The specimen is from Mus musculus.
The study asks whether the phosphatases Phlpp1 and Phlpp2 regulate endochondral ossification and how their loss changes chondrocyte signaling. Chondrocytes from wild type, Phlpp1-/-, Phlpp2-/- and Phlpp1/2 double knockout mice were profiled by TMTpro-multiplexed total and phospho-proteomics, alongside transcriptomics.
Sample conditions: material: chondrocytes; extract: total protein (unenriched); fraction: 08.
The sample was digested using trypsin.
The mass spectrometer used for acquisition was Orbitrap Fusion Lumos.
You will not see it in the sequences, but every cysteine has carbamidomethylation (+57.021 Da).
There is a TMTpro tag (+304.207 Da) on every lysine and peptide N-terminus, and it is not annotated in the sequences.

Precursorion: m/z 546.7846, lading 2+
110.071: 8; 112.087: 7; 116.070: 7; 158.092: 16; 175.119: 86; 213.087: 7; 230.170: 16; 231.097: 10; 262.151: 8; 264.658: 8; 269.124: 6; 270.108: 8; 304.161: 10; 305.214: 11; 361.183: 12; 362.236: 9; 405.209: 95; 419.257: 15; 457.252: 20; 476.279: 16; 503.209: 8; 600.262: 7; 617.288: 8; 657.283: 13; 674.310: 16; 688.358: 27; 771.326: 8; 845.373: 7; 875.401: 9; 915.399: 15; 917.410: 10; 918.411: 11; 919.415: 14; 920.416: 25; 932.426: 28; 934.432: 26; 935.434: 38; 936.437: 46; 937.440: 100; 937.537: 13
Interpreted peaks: y1 +R at 175.119 | y2 +E at 304.161 | y3 +T at 405.209 | y5 +PD at 617.288 | y6 +G at 674.310 | b1 +N at 419.257 | b2 +G at 476.279 | b4 +PD at 688.358 | y1-NH3 at 158.092 | y4-NH3 at 503.209 | y5-NH3 at 600.262 | y6-NH3 at 657.283 | internal GPD at 270.108 | Imm-R-NH3 at 112.087 | tag ion at 305.214
Likeliest peptide: NGPDTER
Est. probability: 0.98
Other possibilities: none in contention
Molecular formula: C38[13C]7H74N12[15N]2O17
Precursor error: +1.3 ppm
Intensity explained: 43%
Backbone bonds with an ion: 5 of 6
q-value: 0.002
Stretches of unproven order: P3-D4